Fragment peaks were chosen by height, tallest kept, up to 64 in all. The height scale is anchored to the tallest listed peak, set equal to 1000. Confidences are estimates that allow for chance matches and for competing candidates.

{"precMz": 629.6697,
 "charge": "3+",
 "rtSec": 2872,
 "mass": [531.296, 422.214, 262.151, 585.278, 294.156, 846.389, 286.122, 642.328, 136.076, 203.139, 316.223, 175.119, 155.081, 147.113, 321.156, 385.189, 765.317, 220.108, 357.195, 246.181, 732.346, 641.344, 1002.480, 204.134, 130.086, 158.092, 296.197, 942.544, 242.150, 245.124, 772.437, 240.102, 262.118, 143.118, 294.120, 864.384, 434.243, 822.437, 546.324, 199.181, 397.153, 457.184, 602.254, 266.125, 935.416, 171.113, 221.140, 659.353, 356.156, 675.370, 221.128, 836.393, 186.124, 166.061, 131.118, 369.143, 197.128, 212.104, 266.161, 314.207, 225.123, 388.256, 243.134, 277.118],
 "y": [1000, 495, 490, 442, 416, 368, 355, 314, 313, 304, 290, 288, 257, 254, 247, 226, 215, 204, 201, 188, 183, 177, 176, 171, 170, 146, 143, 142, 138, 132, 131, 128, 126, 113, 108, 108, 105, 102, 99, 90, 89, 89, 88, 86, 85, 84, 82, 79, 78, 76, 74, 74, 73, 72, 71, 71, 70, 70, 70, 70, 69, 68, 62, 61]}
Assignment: [Carbamidomethyl]-VHQYFNVGLIQPGMVK
How sure: likely, 70%
Assignments: 531.296: y5, 422.214: b3, 585.278: b4, 294.156: b2, 846.389: b6, 286.122: int(PGM), 642.328: y6-NH3, 136.076: Imm-Y, 155.081: int(PG), 147.113: y1, 385.189: int(PGMV), 246.181: y2, 732.346: b5, 1002.480: b8, 130.086: y1-NH3, 942.544: y9, 242.150: int(IQ), 772.437: y7, 262.118: int(FN), 143.118: int(GL-CO), 434.243: y4, 266.125: int(HQ), 171.113: int(GL), 659.353: y6, 266.161: a2

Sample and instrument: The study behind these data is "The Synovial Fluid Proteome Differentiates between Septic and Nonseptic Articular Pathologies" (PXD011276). The material is from Equus caballus. Sample details: material: synovial fluid; health: healthy; collection: post mortem, abattoir; extract: ProteoMiner low-abundance protein enrichment, on-bead tryptic digest. For digestion, trypsin was used. The data come from Q Exactive.